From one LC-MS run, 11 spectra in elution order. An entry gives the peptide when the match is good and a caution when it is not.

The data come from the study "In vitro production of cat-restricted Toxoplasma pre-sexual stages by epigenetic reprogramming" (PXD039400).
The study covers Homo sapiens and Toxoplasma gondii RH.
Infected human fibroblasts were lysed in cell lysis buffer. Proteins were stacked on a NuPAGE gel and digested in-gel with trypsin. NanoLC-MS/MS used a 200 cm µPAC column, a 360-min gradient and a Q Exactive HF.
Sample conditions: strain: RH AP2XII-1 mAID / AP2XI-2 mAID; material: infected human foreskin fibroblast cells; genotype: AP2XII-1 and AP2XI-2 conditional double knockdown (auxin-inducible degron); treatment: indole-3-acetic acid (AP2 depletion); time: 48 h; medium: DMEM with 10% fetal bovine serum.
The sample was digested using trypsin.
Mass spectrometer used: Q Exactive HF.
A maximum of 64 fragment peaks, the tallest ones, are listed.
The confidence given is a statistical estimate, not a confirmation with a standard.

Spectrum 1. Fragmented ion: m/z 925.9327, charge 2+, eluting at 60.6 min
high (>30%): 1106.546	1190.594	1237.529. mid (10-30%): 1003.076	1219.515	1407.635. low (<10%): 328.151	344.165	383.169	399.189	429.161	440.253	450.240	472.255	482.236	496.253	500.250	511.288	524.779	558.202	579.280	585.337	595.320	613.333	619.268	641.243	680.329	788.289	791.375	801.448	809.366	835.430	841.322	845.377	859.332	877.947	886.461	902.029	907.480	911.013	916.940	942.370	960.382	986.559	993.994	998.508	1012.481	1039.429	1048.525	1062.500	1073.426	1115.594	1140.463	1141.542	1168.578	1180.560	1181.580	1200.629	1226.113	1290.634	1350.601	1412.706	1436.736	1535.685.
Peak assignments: 429.161 PTDD internal | 450.240 y4 | 472.255 a7 | 482.236 b7-H2O | 500.250 b7 | 558.202 PTDDE internal | 579.280 y5 | 585.337 a8 | 595.320 b8-H2O | 613.333 b8 | 619.268 y11++ | 680.329 y6 | 791.375 y7-H2O | 809.366 y7 | 1039.429 y9 | 1140.463 y10 | 1219.515 y11-H2O | 1237.529 y11 | 1350.601 y12 | 1407.635 y13 | 1535.685 y15
Possible identities: {"AGVSGAGLPTDDETEATMK as its M+1 isotope": 0.99}

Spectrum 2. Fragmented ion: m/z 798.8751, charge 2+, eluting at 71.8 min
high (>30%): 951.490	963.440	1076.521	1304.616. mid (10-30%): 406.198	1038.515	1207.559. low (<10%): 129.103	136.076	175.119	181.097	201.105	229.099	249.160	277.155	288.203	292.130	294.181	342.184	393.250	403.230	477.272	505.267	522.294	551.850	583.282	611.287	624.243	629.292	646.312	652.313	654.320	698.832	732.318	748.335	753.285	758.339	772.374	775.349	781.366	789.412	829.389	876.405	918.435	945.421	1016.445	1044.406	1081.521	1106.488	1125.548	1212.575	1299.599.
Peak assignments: 136.076 Y immonium | 175.119 y1 | 201.105 PM-CO internal | 229.099 PM internal | 288.203 y2 | 292.130 b2 | 342.184 PML internal | 403.230 y3 | 629.292 y5-NH3 | 646.312 y5 | 758.339 y6-NH3 | 876.405 y7 | 945.421 y8-H2O | 963.440 y8 | 1076.521 y9 | 1207.559 y10 | 1304.616 y11
Possible identities: {"YQPMLSTEQDDLR as its M+1 isotope": 0.99}

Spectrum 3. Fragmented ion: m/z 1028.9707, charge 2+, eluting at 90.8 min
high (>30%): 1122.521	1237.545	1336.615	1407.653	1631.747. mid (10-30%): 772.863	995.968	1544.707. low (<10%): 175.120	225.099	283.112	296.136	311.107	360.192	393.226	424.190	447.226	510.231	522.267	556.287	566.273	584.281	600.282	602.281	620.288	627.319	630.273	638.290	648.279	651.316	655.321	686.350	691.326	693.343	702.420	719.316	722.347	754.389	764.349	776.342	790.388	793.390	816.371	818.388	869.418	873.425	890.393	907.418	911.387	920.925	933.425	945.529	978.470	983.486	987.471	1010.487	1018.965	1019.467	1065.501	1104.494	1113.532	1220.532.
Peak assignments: 175.120 y1 | 225.099 SH internal | 283.112 a2 | 296.136 SHA internal | 311.107 b2 | 360.192 b3-CH4SO | 393.226 y3 | 424.190 b3 | 447.226 b4-CH4SO | 522.267 y4 | 584.281 b5-CH4SO | 620.288 a5 | 630.273 b5-H2O | 648.279 b5 | 651.316 y5 | 655.321 b6-CH4SO | 691.326 a6 | 719.316 b6 | 722.347 y6 | 754.389 b7-CH4SO | 764.349 y15-NH3++ | 772.863 y15++ | 790.388 a7 | 793.390 y7 | 816.371 y16++ | 818.388 b7 | 869.418 b8-CH4SO | 890.393 y8-NH3 | 907.418 y8 | 933.425 b8 | 978.470 y9 | 995.968 precursor-CH4SO++ | 1018.965 precursor-H2O++ | 1019.467 precursor-NH3++ | 1065.501 y10 | 1104.494 y11-H2O | 1122.521 y11 | 1220.532 y12-NH3 | 1237.545 y12 | 1336.615 y13 | 1407.653 y14 | 1544.707 y15 | 1631.747 y16
Possible identities: {"M(+15.99)YLSHAVDGSANAAEEAFR as its M+2 isotope": 0.99}

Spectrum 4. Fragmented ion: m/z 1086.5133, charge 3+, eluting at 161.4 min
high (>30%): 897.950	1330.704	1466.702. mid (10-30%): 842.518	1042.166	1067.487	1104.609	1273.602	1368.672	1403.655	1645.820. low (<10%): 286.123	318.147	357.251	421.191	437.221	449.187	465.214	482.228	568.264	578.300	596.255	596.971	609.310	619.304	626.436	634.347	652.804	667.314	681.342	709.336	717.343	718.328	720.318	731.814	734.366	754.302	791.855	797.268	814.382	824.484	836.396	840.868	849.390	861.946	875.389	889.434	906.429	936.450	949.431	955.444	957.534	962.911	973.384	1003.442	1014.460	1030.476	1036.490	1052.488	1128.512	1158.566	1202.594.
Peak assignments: 286.123 b3 | 318.147 PGY internal | 357.251 y3 | 421.191 a4 | 449.187 b4 | 465.214 PGYF internal | 568.264 a5 | 578.300 PGYFI internal | 596.255 b5 | 626.436 y5 | 681.342 a6 | 709.336 b6 | 731.814 b12++ | 842.518 y7 | 957.534 y8 | 962.911 b16++ | 1067.487 b9 | 1104.609 y9 | 1273.602 y21++ | 1330.704 y11 | 1645.820 y14
Possible identities: {"MPGYFIKDDEEHFSNNPEFDTDRIPIK as its M+3 isotope": 0.99}

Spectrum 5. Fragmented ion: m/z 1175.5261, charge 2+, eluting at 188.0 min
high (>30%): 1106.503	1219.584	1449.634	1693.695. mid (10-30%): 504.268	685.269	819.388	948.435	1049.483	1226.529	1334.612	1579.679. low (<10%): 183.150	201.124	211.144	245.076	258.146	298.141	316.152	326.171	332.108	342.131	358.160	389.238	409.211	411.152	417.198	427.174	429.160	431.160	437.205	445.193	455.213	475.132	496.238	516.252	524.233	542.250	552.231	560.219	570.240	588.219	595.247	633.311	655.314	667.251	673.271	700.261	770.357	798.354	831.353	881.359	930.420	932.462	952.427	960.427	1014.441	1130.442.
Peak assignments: 183.150 PI-CO internal | 201.124 b2 | 211.144 PI internal | 245.076 DE internal | 258.146 y2-H2O | 298.141 b3-H2O | 316.152 b3 | 326.171 PID internal | 332.108 SDE internal | 342.131 DEP internal | 358.160 IDE internal | 389.238 y3 | 417.198 a4 | 429.160 SDEP internal | 431.160 WED internal | 445.193 b4 | 455.213 DEPI internal | 475.132 DEDD internal | 504.268 y4 | 524.233 b5-H2O | 542.250 b5 | 570.240 PIDED internal | 633.311 y5 | 685.269 PIDEDD internal | 770.357 b7 | 819.388 y6 | 930.420 y7-H2O | 948.435 y7 | 952.427 y16++ | 1014.441 b9 | 1049.483 y8 | 1106.503 y9 | 1219.584 y10 | 1334.612 y11 | 1449.634 y12 | 1693.695 y14
Possible identities: {"LSDEPIDEDDIGTEWEDLEK as its M+2 isotope": 0.99}

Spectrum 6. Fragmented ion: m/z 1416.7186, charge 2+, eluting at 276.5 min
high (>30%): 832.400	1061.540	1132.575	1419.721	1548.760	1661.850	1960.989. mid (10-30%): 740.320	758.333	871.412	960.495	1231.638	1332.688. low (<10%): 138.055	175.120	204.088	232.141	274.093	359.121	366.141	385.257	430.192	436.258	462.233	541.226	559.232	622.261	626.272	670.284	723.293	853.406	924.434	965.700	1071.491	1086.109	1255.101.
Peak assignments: 175.120 y1 | 232.141 y2 | 359.121 NDE internal | 430.192 b4 | 462.233 y4 | 541.226 b5-H2O | 559.232 b5 | 622.261 y5 | 740.320 b7-H2O | 758.333 b7 | 832.400 y7 | 853.406 b8-H2O | 871.412 b8 | 924.434 b9-H2O | 960.495 y8 | 1061.540 y9 | 1071.491 b10 | 1132.575 y10 | 1231.638 y11 | 1332.688 y12 | 1419.721 y13 | 1548.760 y14 | 1661.850 y15 | 1960.989 y18
Possible identities: {"SLNDEQALAEVLESTVATKPLC(+57.02)TEGR as its M+1 isotope": 0.99}

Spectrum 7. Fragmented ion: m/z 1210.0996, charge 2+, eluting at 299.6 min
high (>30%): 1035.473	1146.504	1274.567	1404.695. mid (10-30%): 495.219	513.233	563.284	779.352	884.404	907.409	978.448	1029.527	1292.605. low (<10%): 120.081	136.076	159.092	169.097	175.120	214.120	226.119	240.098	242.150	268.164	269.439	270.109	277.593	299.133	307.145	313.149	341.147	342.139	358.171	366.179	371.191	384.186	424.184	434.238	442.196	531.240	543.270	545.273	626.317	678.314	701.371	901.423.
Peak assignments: 159.092 W immonium | 242.150 LQ internal | 270.109 b3-H2O | 341.147 b4-H2O | 371.191 LQE internal | 434.238 y3 | 442.196 b5-H2O | 513.233 b6-H2O | 531.240 b6 | 545.273 y4-H2O | 563.284 y4 | 626.317 b7-H2O | 678.314 y5 | 779.352 y6 | 884.404 b9-NH3 | 901.423 b9 | 907.409 y8 | 978.448 y9 | 1035.473 y10 | 1146.504 y11-NH3 | 1274.567 y12-NH3 | 1404.695 y13
Possible identities: {"ESAATALQELLQQGAGATDEWTK as its M+1 isotope": 0.90}

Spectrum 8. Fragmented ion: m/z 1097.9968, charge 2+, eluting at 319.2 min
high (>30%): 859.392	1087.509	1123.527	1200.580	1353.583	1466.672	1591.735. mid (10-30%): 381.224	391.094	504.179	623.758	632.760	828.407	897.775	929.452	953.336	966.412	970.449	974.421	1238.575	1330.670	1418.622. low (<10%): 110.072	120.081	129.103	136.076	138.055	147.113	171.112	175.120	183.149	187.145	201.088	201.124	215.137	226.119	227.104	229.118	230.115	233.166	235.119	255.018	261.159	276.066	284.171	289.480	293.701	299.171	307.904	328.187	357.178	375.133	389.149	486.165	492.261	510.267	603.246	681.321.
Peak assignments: 110.072 H immonium | 120.081 F immonium | 129.103 y1-H2O | 147.113 y1 | 201.124 a2 | 227.104 EP internal | 229.118 b2 | 235.119 PH internal | 276.066 DC(+57.02) internal | 284.171 y2 | 375.133 C(+57.02)DV internal | 381.224 y3 | 389.149 b3 | 391.094 DC(+57.02)D internal | 486.165 b4-H2O | 492.261 y4-H2O | 504.179 b4 | 510.267 y4 | 603.246 b5 | 859.392 y7 | 974.421 y8 | 1087.509 y9 | 1200.580 y10 | 1591.735 y13
Possible identities: {"LDC(+57.02)DVFDELLDSFDEPHK as its M+1 isotope": 0.99}

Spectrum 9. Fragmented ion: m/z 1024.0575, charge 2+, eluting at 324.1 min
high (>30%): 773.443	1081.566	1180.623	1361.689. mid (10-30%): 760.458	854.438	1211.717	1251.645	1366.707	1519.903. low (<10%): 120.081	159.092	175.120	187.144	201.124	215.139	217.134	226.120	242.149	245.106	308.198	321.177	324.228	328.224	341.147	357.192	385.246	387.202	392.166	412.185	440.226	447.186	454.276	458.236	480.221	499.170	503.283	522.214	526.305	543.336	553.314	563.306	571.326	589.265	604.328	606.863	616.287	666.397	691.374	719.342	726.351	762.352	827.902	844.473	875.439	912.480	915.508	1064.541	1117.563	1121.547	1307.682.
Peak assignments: 120.081 F immonium | 159.092 W immonium | 187.144 a2 | 215.139 b2 | 321.177 y3 | 324.228 PIL internal | 328.224 b3 | 357.192 LWG internal | 447.186 PFSD internal | 553.314 b5-H2O | 563.306 y5 | 571.326 b5 | 589.265 PFSDAA internal | 666.397 b6-H2O | 773.443 y7 | 844.473 y8 | 915.508 y9 | 1117.563 y11 | 1361.689 y13
Possible identities: {"TLLWGLPFSDAAPILESSK as its M+2 isotope": 0.98}

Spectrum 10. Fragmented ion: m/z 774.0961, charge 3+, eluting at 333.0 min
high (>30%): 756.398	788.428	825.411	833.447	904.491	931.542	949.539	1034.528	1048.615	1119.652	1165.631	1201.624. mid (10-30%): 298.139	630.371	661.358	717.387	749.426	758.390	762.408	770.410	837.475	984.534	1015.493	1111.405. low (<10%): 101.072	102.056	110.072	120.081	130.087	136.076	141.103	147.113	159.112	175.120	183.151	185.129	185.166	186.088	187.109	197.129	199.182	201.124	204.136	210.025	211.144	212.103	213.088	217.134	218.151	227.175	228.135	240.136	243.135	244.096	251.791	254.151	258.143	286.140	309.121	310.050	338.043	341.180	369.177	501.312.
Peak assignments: 102.056 E immonium | 110.072 H immonium | 130.087 y1-NH3 | 147.113 y1 | 185.129 LA internal | 201.124 y2-NH3 | 218.151 y2 | 228.135 VGA internal | 240.136 APA internal | 254.151 b3-H2O | 258.143 TVG internal | 298.139 PAE internal | 369.177 APAE internal | 749.426 b8 | 762.408 y7 | 833.447 y8 | 904.491 y9 | 931.542 b10-H2O | 949.539 b10 | 1048.615 b11 | 1119.652 b12 | 1201.624 y12
Possible identities: {"ATVGAVLHSLVAPAEAAAW(+31.99)LAAAK": 0.35}

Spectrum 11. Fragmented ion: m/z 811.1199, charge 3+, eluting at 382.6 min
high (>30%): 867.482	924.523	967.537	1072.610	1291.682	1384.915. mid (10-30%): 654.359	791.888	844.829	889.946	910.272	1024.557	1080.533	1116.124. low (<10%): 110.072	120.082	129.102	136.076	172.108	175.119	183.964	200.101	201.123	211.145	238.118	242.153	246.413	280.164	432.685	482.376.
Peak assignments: 120.082 F immonium | 172.108 a2 | 175.119 y1 | 200.101 b2 | 201.123 LS internal | 211.145 PL internal | 654.359 y10++ | 867.482 y14++ | 967.537 y16++ | 1072.610 y18++ | 1116.124 y19++
Possible identities: {"QASPLSLEALLPLFLFEETRR as its M+1 isotope": 0.90}